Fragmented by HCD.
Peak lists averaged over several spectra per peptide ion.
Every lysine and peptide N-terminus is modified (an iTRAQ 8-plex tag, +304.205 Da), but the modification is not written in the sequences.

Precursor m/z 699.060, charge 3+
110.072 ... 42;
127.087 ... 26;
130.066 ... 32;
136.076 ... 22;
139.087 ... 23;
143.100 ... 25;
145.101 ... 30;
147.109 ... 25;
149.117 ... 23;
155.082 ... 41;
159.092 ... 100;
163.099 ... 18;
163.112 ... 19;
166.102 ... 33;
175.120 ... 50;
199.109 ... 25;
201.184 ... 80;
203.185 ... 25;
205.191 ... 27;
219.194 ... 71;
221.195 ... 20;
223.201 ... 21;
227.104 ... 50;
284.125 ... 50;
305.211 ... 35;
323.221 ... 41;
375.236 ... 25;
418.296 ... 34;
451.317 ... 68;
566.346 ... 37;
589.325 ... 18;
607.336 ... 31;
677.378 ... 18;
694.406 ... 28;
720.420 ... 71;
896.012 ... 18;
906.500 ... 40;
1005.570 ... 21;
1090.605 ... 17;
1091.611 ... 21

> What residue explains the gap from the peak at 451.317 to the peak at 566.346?
Subtraction gives 115.029, which matches the residue mass of aspartate (D) (115.027).

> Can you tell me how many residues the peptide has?
Its length is 13 residues.

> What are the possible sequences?
#1 NSTLWVGPEIQDK (confidence 99%)

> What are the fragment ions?
451.32 = y1; 566.35 = y2; 694.41 = y3; 1090.61 = y7; 607.34 = b3; 720.42 = b4; 906.50 = b5; 1005.57 = b6; 677.38 = y3-NH3; 589.33 = b3-H2O; 284.13 = int GPE; 159.09 = imm(W); 305.21 = tag ion; 1091.61 = y7 M+1